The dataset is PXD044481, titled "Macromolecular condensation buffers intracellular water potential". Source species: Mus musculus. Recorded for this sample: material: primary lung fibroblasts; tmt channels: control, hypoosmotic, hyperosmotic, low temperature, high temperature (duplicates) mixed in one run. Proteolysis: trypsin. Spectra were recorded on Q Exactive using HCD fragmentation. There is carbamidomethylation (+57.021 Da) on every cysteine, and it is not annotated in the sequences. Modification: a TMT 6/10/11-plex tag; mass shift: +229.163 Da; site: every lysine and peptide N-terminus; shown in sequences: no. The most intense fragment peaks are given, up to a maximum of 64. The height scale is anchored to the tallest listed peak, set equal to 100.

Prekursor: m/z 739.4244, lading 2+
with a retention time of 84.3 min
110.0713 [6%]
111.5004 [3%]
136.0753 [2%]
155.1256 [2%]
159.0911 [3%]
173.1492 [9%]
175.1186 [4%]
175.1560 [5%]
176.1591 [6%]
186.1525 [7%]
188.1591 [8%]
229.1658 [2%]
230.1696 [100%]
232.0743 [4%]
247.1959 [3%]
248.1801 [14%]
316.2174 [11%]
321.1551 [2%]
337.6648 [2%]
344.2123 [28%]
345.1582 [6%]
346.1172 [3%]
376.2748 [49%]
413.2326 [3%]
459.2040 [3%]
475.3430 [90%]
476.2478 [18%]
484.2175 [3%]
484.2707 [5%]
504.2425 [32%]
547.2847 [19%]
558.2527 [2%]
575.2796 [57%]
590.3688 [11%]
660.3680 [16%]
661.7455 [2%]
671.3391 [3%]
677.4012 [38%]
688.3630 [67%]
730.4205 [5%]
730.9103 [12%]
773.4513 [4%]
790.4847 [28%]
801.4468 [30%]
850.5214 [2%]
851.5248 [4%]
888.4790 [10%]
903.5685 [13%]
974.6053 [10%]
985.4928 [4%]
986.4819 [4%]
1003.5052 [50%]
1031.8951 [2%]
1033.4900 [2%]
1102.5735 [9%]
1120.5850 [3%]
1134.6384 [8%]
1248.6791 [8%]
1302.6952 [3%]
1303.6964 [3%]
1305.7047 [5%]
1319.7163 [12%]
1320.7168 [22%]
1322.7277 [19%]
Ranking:
* NCAIISDVK, confident, 99%
PTMs: only the fixed ones | Formula: C58[13C]8H114N14[15N]2O19S | Calculated monoisotopic mass: 1476.8376 Da | Bonds covered: 8 of 8 | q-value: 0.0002 | From protein: Lysine-specific demethylase 3B (Kdm3b, Q6ZPY7) | Position in protein: 1451-1459 | Precursor neutral mass: 1476.834 Da
Fragment ions: y(1) (376.2748), y(2) (475.3430), y(3) (590.3688), y(4) (677.4012), y(5) (790.4847), y(6) (903.5685), y(7) (974.6053), y(8) (1134.6384), b(1) (344.2123), b(2) (504.2425), b(3) (575.2796), b(4) (688.3630), b(5) (801.4468), b(6) (888.4790), b(7) (1003.5052), b(8) (1102.5735), y(4)-NH3 (660.3680), y(5)-NH3 (773.4513), b(3)-NH3 (558.2527), b(4)-NH3 (671.3391), b(7)-H2O (985.4928), b(7)-NH3 (986.4819), a(1) (316.2174), a(2) (476.2478), a(3) (547.2847), precursor-H2O++ (730.4205), precursor-NH3++ (730.9103), internal CA (232.0743), internal CAI (345.1582), cleaved tag (230.1696)